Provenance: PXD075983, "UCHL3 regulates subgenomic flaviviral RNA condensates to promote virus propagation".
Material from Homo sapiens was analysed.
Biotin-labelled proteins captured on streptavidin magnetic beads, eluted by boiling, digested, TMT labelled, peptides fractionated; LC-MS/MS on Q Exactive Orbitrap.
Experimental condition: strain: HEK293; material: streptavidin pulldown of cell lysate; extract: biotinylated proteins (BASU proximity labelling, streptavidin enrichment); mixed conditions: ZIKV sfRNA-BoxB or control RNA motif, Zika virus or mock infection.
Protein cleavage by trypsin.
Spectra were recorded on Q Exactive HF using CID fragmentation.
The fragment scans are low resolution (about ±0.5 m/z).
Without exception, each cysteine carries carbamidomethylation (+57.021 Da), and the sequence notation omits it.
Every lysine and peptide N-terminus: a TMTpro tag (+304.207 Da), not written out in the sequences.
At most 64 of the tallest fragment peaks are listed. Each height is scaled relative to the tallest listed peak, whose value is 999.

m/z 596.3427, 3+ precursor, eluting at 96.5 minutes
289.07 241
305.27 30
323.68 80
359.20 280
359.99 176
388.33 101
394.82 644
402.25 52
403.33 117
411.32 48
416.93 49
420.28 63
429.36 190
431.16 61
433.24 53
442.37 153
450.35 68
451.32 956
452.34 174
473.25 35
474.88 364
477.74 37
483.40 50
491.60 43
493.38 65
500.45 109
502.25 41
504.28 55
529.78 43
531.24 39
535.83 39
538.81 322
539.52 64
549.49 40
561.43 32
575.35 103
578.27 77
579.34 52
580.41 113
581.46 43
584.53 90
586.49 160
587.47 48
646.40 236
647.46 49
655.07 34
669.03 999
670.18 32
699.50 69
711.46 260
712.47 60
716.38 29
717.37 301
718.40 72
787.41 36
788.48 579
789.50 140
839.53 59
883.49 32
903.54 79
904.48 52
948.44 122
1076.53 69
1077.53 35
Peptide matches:
1. QAAAAACQLFK [near certain, 99%]
Mass error: +0.3 ppm; Backbone bonds with an ion: 9 of 10; Taxon: Homo sapiens; Neutral mass: 1786.006 Da
Identified fragments:
359.20 b5^2
394.82 b6^2
420.28 y4^2
433.24 b1
451.32 y1
452.34 y1 M+1
474.88 b7^2
500.45 y5^2
504.28 b2
535.83 y6^2
538.81 b8^2
575.35 b3
580.41 y2-H2O
586.49 b9-H2O^2
646.40 b4
647.46 b4 M+1
669.03 b10^2
711.46 y3
712.47 y3 M+1
717.37 b5
718.40 b5 M+1
788.48 b6
789.50 b6 M+1
839.53 y4
948.44 b7
1076.53 b8
1077.53 b8 M+1